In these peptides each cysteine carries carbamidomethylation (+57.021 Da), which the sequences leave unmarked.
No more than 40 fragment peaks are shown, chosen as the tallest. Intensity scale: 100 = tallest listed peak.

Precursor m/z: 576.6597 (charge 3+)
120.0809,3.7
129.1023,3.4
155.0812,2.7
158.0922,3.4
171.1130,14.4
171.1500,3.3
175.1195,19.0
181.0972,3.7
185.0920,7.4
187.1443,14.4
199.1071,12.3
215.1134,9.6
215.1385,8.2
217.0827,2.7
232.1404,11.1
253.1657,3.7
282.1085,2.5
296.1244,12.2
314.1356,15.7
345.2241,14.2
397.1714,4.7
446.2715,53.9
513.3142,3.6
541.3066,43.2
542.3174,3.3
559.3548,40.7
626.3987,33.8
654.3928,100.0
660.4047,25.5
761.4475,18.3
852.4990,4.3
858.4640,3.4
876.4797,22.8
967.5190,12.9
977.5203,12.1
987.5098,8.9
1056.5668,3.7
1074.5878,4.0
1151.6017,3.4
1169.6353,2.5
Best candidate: LREAALPTDTTITIGR (prob. 0.99)
Modifications: none; Formula: C74H130N22O25; Monoisotopic mass: 1726.9577 Da; Explained intensity: 93%
Assignments: 175.1195 = y1 | 232.1404 = y2 | 345.2241 = y3 | 446.2715 = y4 | 559.3548 = y5 | 660.4047 = y6 | 761.4475 = y7 | 876.4797 = y8 | 977.5203 = y9 | 1074.5878 = y10 | 541.3066 = b5 | 654.3928 = b6 | 852.4990 = b8 | 967.5190 = b9 | 158.0922 = y1-NH3 | 215.1134 = y2-NH3 | 858.4640 = y8-H2O | 1056.5668 = y10-H2O | 253.1657 = b2-NH3 | 1151.6017 = b11-H2O | 513.3142 = a5 | 626.3987 = a6 | 171.1130 = IG internal | 181.0972 = PT-H2O internal | 187.1443 = TI-CO internal | 199.1071 = PT internal | 215.1385 = TI internal | 217.0827 = TD internal | 296.1244 = PTD-H2O internal | 314.1356 = PTD internal

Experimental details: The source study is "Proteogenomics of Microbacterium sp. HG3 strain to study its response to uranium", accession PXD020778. This one is from Microbacterium sp. Recorded for this sample: strain: HG3. Enzyme used for proteolysis: trypsin. Analysis was carried out on Q Exactive HF.